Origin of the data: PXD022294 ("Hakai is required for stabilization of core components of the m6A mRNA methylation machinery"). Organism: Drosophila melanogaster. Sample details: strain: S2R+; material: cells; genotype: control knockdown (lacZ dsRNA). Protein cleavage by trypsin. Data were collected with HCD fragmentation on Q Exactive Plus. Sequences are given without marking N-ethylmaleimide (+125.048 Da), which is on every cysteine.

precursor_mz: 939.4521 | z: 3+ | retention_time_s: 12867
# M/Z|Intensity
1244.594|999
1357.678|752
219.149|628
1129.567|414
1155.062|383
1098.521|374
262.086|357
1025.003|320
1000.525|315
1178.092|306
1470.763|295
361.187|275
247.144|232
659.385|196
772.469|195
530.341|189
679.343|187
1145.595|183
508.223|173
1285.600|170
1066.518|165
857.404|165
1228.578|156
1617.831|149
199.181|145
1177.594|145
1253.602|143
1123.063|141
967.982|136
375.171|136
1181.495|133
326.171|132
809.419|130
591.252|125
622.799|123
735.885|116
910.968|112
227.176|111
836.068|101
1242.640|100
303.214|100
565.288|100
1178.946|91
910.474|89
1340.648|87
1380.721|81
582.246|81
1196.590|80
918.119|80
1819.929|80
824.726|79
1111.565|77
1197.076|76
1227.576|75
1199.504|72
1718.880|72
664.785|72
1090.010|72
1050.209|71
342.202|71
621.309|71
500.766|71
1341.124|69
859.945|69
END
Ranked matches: {"FVNM[+15.9949]LM[+15.9949]NDTTFLLDECLENLKR": "very high"}
Modifications: oxidation on M4 and oxidation on M6
Chemical formula: C122H194N30O40S3
Monoisotopic mass: 2815.3231 Da
Error: +4.0 ppm
Share of listed intensity explained: 84%
Backbone bonds with an ion: 18 of 21
Source protein: Ubiquitin conjugation factor E4 B (Ube4B, Q9VK44)
Stretches of unproven order: F1-V2, N19-L20, K21-R22
Peak identities: y2 (303.214) | y4 (530.341) | y5 (659.385) | y6 (772.469) | y7 (1000.525) | y7++ (500.766) | y8 (1129.567) | y8++ (565.288) | y9 (1244.594) | y9++ (622.799) | y10 (1357.678) | y10++ (679.343) | y11 (1470.763) | y11++ (735.885) | y12 (1617.831) | y12++ (809.419) | y13 (1718.880) | y13++ (859.945) | y14 (1819.929) | y14++ (910.474) | y15++ (967.982) | y16++ (1025.003) | y17++ (1098.521) | y18++ (1155.062) | y19++ (1228.578) | y20++ (1285.600) | y20+++ (857.404) | b2 (247.144) | b3 (361.187) | b4 (508.223) | b5 (621.309) | b10 (1199.504) | y8-H2O (1111.565) | y9-NH3 (1227.576) | y10-NH3 (1340.648) | y17-CH4SO++ (1066.518) | y17-NH3++ (1090.010) | y18-CH4SO++ (1123.063) | y20-CH4SO++ (1253.602) | b10-H2O (1181.495) | a2 (219.149) | precursor-CH4SO+++ (918.119) | internal LL-CO (199.181) | internal LL (227.176) | internal NM[+15.9949] (262.086) | internal LLD (342.202) | internal NM[+15.9949]L (375.171) | y14++ isotope (910.968)